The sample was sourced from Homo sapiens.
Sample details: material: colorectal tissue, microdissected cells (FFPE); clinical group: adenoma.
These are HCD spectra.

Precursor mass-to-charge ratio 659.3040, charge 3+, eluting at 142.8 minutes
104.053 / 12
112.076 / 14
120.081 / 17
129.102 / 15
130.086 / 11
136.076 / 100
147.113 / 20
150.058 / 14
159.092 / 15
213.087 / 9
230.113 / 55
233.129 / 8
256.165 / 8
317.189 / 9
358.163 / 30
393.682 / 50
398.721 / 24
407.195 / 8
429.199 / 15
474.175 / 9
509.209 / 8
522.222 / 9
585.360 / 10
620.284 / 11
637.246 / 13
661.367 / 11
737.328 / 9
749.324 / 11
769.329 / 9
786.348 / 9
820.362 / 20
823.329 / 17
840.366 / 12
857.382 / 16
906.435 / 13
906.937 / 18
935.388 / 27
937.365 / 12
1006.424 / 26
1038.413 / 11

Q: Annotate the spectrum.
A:
150.058: y_1
620.284: y_5
749.324: y_6
820.362: y_7
935.388: y_8
1006.424: y_9
474.175: b_4
769.329: b_7-NH3
840.366: b_8-NH3
256.165: int(AAI)
104.053: imm. M

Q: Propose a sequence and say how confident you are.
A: QC[+57.0215]ANLQAAIADAEQRGEM (confidence 0.99)

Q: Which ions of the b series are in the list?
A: b4.

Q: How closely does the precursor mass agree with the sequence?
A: Taking 659.3035 as the calculated m/z, the error equals +0.7 ppm.

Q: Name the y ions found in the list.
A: y1, y5, y6, y7, y8 and y9.